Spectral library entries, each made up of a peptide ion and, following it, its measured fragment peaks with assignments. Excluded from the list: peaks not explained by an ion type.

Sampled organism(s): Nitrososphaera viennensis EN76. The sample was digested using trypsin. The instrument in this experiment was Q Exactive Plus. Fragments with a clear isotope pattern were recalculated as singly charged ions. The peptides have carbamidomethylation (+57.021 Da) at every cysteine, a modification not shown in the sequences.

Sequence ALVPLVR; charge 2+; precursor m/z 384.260
70.066	10	Imm-P
72.081	72	Imm-V
86.097	27	Imm-L/I
157.134	68	a2
175.119	14	y1
183.149	4	int(PL-CO)
185.128	88	b2
211.144	8	int(PL)
242.666	21	y4++
257.160	1	y2-NH3
274.189	2	y2
284.196	2	b3
310.214	2	int(LVP)
387.270	6	y3
484.324	100	y4
583.393	16	y5
Reliability: 99%

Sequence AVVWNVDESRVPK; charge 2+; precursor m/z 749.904
129.102	25	y1-H2O
143.118	58	a2
147.113	6	y1
159.092	70	Imm-W
171.113	100	b2
244.166	54	y2
258.160	7	int(VW-CO)
270.181	44	b3
286.154	10	int(VW)
301.129	22	int(WN)
400.199	6	int(VWN)
456.262	6	b4
553.284	6	b5-NH3
586.372	10	y5
615.317	16	y10++
664.853	12	y11++
715.409	26	y6
830.437	55	y7
929.499	27	y8
1026.518	8	y9-NH3
1043.544	81	y9
1229.631	53	y10
1328.691	16	y11
Reliability: 99%

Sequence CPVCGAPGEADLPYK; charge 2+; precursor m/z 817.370
129.102	5	y1-H2O
130.087	3	y1-NH3
133.043	15	a1
147.113	12	y1
169.133	9	int(PV-CO)
197.128	3	int(PV)
230.096	10	a2
233.128	11	int(PY-CO)
258.090	17	b2
261.124	8	int(PY)
284.124	7	int(PGE)
289.097	8	int(CGA)
310.176	8	y2
317.127	3	int(VCG)
339.149	5	b3-H2O
355.161	3	int(APGE)
357.159	100	b3
389.219	2	y3-H2O
407.229	67	y3
470.189	19	int(PGEAD)
485.219	9	int(PVCGA)
489.194	2	a4
517.188	11	b4
520.313	29	y4
574.207	3	b5
583.271	12	int(PGEADL)
617.255	14	a6
635.341	3	y5
645.248	26	b6
737.354	4	y14++
808.365	3	precursor-H2O++
892.438	3	y8
971.486	4	y9-H2O
989.494	84	y9
1060.534	6	y10
1114.436	8	b11
1117.549	31	y11
1227.520	4	b12
1277.586	42	y12
1376.658	11	y13
Reliability: 99%